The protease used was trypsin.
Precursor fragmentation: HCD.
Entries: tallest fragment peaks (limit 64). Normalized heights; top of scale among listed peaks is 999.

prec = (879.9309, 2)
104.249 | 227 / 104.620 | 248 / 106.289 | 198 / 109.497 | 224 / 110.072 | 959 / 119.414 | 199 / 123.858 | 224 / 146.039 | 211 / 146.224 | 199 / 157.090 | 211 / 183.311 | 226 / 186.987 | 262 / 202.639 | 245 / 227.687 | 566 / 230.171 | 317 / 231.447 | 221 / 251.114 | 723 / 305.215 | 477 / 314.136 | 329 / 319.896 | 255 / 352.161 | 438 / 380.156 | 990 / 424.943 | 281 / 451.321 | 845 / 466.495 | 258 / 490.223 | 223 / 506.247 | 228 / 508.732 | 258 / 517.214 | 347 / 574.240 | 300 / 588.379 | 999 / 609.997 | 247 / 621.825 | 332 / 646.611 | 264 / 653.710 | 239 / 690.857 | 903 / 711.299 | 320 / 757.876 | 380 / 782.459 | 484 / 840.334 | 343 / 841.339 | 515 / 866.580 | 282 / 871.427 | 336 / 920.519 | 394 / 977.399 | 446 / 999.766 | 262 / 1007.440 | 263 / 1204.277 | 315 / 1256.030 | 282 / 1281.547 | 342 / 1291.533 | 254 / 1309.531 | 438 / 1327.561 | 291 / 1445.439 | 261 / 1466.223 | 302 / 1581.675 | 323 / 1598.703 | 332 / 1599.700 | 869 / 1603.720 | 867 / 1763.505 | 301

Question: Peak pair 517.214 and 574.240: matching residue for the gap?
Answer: The residue mass of glycine (G) is 57.021, which matches the gap of 57.026.

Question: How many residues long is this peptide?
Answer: Length: 12 residues.

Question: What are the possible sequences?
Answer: [+42.0106]-AHEHGHEHGHHK[+304.2071]
Confidence: 99%

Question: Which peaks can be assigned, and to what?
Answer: 451.321 -> y_1, 588.379 -> y_2, 782.459 -> y_4, 621.825 -> y_8^2+, 251.114 -> b_2, 380.156 -> b_3, 517.214 -> b_4, 574.240 -> b_5, 711.299 -> b_6, 840.334 -> b_7, 977.399 -> b_8, 352.161 -> a_3, 110.072 -> immonium H, 305.215 -> whole tag

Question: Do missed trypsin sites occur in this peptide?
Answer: Zero.

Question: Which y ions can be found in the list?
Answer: y1, y2, y4 and y8.

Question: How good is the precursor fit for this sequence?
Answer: +3.0 ppm, based on a calculated m/z of 879.9282.

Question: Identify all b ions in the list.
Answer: b2, b3, b4, b5, b6, b7 and b8.